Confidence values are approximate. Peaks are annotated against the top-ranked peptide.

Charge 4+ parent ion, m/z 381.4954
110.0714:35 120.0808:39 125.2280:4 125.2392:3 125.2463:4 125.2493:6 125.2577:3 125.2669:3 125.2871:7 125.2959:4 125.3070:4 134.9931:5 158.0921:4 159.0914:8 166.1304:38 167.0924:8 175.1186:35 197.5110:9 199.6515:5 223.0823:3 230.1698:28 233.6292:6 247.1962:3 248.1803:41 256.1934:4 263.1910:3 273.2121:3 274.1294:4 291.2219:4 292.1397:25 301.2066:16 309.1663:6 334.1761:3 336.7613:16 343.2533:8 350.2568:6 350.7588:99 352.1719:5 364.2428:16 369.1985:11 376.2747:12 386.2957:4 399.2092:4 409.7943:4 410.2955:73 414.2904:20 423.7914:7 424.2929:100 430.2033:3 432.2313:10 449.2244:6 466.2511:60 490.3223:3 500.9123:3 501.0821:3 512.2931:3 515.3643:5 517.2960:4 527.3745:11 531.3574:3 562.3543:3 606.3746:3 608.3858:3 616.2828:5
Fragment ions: y1 (175.1186); y2 (369.1985); y3 (466.2511); y3²⁺ (233.6292); b1 (343.2533); b2²⁺ (350.7588); b3²⁺ (424.2929); y1-NH3 (158.0921); y2-NH3 (352.1719); y3-NH3 (449.2244); int(PH(cam)) (292.1397); imm. H (110.0714); imm. F (120.0808); whole tag (230.1698)
Ranking:
  (tmt)-IK(tmt)FPLPH(cam)R 90%
Calculated monoisotopic mass: 1521.9549 Da | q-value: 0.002 | From protein: 60S ribosomal protein L18a (rpl18a, A0A8C4ZRG6) | Taxon: Gadus morhua | Measured neutral mass: 1521.952 Da | Stretches of unproven order: P4-L5

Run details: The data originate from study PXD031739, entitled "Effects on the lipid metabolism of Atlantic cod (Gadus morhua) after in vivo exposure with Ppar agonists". Biological source: Gadus morhua. Juvenile male Atlantic cod were injected with the Ppar agonists WY-14,643 or GW501516 at low and high dose, or with solvent control. Liver proteomics with TMT 10-plex labelling was used to study effects on lipid metabolism. Protein cleavage by trypsin. Instrument: Q Exactive; fragmentation: HCD.